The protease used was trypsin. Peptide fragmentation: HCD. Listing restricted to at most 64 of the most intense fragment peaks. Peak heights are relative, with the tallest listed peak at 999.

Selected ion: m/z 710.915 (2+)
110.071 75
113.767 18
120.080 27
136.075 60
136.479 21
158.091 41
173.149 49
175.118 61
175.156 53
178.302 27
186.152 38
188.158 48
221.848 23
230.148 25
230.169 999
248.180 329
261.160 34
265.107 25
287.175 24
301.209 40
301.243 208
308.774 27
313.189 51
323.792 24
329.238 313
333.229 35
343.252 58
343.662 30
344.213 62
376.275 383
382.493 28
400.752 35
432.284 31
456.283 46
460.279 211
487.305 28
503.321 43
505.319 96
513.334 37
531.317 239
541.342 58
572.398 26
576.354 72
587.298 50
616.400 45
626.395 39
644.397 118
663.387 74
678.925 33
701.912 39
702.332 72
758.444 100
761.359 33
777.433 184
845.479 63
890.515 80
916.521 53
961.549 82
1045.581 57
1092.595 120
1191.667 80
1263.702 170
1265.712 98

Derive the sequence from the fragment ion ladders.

The precursor has m/z 710.915 and charge 2+, which gives a neutral mass of 1419.815 Da.

Starting from water plus a proton (19.018), the y series reads from the C-terminus:
y1 376.275: +357.257 = K(+229.16)
y2 505.319: +129.044 = E
y3 576.354: +71.035 = A
y4 663.387: +87.033 = S
y5 777.433: +114.046 = N
y6 890.515: +113.082 = L/I
y7 961.549: +71.034 = A
y8 1092.595: +131.046 = M
Gap between the last y ion and the whole peptide (MH+): 328.23 = V with the terminal +229.16

The b series is read from the N-terminus and starts from a proton (1.007):
b1 329.238: +328.231 = V with the terminal +229.16
b2 460.279: +131.041 = M
b3 531.317: +71.038 = A
b4 644.397: +113.080 = L/I
b5 758.444: +114.047 = N
b6 845.479: +87.035 = S
b7 916.521: +71.042 = A
Mass difference, last b ion to MH+ minus H2O: 486.29 = a mass that would fit E + K(+229.16)

For the matched peptide, (+229.16)-VMALNSAEK(+229.16), the calculated mass is 1419.816 Da. The ladders do not distinguish L from I.

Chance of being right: 99%
Peak labels: 376.275 -> y1 | 505.319 -> y2 | 576.354 -> y3 | 663.387 -> y4 | 777.433 -> y5 | 890.515 -> y6 | 961.549 -> y7 | 1092.595 -> y8 | 329.238 -> b1 | 460.279 -> b2 | 531.317 -> b3 | 644.397 -> b4 | 758.444 -> b5 | 845.479 -> b6 | 916.521 -> b7 | 487.305 -> y2-H2O | 626.395 -> b4-H2O | 301.243 -> a1 | 432.284 -> a2 | 503.321 -> a3 | 701.912 -> precursor-H2O++ | 230.169 -> intact tag